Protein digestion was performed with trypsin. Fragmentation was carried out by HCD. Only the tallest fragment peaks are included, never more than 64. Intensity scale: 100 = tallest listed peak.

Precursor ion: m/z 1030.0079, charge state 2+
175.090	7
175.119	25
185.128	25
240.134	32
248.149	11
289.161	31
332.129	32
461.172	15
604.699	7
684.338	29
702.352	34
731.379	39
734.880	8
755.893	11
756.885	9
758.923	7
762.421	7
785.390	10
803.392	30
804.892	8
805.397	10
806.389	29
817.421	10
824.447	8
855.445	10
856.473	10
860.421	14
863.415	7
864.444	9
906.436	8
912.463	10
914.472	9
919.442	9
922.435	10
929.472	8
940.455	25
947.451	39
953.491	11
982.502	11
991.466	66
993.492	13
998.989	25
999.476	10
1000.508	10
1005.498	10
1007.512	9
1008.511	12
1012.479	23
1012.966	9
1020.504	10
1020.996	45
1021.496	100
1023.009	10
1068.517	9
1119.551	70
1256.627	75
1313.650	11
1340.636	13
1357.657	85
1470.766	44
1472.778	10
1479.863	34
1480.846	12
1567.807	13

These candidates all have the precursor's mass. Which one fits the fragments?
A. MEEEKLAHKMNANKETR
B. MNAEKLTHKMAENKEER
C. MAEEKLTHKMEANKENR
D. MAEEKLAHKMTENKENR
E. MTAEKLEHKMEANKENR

Candidate C. For the b and y ions, the match counts are 1 for A, 1 for B, 15 for C, 8 for D and 9 for E.

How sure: 99%
Assigned peaks:
175.090	a2
175.119	y1
289.161	y2
332.129	b3
461.172	b4
684.338	b6-H2O
702.352	b6
731.379	y6
785.390	b7-H2O
803.392	b7
855.445	y14-H2O^2+
860.421	y7
864.444	y14^2+
912.463	a8
922.435	b8-H2O
940.455	b8
991.466	y8
1020.996	precursor-H2O^2+
1021.496	precursor-NH3^2+
1119.551	y9
1256.627	y10
1340.636	y11-NH3
1357.657	y11
1470.766	y12